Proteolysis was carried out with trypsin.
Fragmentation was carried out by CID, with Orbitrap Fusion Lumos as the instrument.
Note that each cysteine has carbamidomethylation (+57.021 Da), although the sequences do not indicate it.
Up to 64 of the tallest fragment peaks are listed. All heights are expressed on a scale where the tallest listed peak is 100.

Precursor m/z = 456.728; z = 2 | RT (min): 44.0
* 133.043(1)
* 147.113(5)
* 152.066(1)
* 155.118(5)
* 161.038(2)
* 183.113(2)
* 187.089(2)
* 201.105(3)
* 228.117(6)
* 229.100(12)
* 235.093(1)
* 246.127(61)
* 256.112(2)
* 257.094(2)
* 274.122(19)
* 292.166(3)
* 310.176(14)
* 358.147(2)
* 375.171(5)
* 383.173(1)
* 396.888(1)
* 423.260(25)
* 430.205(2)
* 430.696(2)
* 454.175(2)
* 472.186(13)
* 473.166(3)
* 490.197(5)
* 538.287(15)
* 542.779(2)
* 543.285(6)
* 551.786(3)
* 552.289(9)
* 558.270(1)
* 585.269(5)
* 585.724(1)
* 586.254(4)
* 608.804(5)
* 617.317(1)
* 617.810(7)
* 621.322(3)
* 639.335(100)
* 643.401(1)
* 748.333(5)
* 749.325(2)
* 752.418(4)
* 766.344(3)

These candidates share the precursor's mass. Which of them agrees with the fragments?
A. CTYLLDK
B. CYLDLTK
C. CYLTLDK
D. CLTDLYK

CLTDLYK (D). Matches among the b and y ions: 3 for A, 3 for B, 3 for C and 10 for D.

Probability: 99%
Fragment annotation:
- y5, 639.335
- a2, 246.127
- y3, 423.260
- b2, 274.122
- y4, 538.287
- y2, 310.176
- b4-18, 472.186
- y1, 147.113
- b3, 375.171
- b6-18, 748.333
- b4, 490.197
- b5-18, 585.269
- y6, 752.418
- y5-18, 621.322
- b6, 766.344
- y2-18, 292.166
- b2-18, 256.112
- a1, 133.043